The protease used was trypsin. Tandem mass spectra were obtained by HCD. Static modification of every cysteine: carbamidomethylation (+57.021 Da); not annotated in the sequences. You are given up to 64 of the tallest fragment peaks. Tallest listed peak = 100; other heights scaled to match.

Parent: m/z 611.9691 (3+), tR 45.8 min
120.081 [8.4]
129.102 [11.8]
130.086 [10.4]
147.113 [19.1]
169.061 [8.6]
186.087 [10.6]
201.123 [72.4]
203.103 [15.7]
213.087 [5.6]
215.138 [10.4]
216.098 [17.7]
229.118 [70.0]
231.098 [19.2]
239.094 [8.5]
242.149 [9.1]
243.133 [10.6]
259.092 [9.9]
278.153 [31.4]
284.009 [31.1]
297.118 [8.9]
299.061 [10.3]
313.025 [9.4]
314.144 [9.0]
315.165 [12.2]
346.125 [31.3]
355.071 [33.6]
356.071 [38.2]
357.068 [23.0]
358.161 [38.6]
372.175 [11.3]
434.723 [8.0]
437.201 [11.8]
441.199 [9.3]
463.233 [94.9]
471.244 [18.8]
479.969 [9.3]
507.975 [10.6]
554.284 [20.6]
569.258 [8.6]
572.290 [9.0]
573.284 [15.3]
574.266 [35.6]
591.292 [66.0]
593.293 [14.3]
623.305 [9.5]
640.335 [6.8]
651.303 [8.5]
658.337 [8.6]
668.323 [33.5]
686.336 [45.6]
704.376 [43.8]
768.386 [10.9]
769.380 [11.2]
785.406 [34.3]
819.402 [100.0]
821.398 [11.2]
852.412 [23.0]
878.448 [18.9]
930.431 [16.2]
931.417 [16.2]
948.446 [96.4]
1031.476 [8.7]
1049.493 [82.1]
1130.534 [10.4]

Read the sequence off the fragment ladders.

The neutral mass is 1832.885 Da for the 3+ precursor at m/z 611.9691.

The y series goes from the C-terminus, and its starting value is water plus a proton (19.018):
y1 147.113: +128.095 = K
y2 278.153: +131.040 = M
y4 463.233: +185.080 = possibly A + N, or G + Q
y5 591.292: +128.059 = Q
y6 704.376: +113.084 = L/I
y7 819.402: +115.026 = D
y8 948.446: +129.044 = E
y9 1049.493: +101.047 = T
Difference between MH+ and the last y ion: 784.40 = an unassigned stretch

b series from the N-terminal end, starting value H+ (1.007):
b2 229.118: +228.111 = possibly D + L/I, or E + V, or M + P
b3 358.161: +129.043 = E
b4 471.244: +113.083 = L/I
b5 572.290: +101.046 = T
b6 686.336: +114.046 = N
b7 785.406: +99.070 = V

These steps get as far as [228.111 Da]ELTNVTEDLQ[185.080 Da]MK, leaving the gaps open. Mass does not tell L from I, so L stands for either.

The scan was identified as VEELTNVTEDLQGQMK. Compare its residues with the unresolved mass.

VE weighs 228.111, for the gap of 228.111.
GQ weighs 185.080, for the gap of 185.080.
Its calculated mass is 1832.883 Da, and the precursor gives 1832.885.

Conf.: 0.99
Peak identities: 147.113 (y1), 278.153 (y2), 463.233 (y4), 591.292 (y5), 704.376 (y6), 819.402 (y7), 948.446 (y8), 1049.493 (y9), 229.118 (b2), 358.161 (b3), 471.244 (b4), 572.290 (b5), 686.336 (b6), 785.406 (b7), 129.102 (y1-H2O), 130.086 (y1-NH3), 574.266 (y5-NH3), 930.431 (y8-H2O), 931.417 (y8-NH3), 1031.476 (y9-H2O), 554.284 (b5-H2O), 668.323 (b6-H2O), 201.123 (a2), 658.337 (a6), 186.087 (int(QG)), 203.103 (int(TE-CO)), 213.087 (int(TE-H2O)), 215.138 (int(LT)), 216.098 (int(TN)), 231.098 (int(TE)), 242.149 (int(LQ)), 243.133 (int(EL)), 259.092 (int(EE)), 314.144 (int(QGQ)), 315.165 (int(TNV)), 346.125 (int(TED)), 372.175 (int(EEL))